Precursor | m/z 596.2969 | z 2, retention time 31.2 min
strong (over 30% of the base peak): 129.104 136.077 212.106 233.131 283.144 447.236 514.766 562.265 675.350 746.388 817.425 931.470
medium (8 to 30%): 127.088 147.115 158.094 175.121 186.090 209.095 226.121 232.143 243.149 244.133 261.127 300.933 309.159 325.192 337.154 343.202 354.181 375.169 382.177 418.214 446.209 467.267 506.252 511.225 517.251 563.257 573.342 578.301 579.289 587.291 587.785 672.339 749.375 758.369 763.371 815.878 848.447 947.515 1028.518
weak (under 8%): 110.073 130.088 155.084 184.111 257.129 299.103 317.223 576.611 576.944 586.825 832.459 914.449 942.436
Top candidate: YPNAAIDSQGR (confidence 99%)
Modified residues: none; Formula: C50H78N16O18; Calculated monoisotopic mass: 1190.5680 Da; Precursor error: +9.4 ppm; Backbone bonds with an ion: 9 of 10
Labelled peaks:
175.121	y1
232.143	y2
447.236	y4
562.265	y5
675.350	y6
746.388	y7
817.425	y8
931.470	y9
1028.518	y10
514.766	y10^2
261.127	b2
375.169	b3
446.209	b4
517.251	b5
158.094	y1-NH3
914.449	y9-NH3
506.252	y10-NH3^2
942.436	b9-H2O
233.131	a2
418.214	a4
587.291	p-H2O^2
587.785	p-NH3^2
184.111	internal PN-CO
186.090	internal NA
212.106	internal PN
257.129	internal NAA
283.144	internal PNA
354.181	internal PNAA
467.267	internal PNAAI
136.077	imm(Y)

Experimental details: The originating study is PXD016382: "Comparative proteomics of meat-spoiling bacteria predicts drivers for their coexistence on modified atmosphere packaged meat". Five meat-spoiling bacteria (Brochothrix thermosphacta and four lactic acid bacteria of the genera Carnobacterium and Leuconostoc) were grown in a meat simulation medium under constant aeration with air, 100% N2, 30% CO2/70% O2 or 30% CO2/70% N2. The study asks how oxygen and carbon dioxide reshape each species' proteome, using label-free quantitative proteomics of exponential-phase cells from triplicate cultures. Experimental condition: material: bacterial cells; medium: meat simulation medium; time: exponential growth phase. Protein cleavage by trypsin. Peptides were fragmented with HCD and the spectra were recorded on Q Exactive HF-X.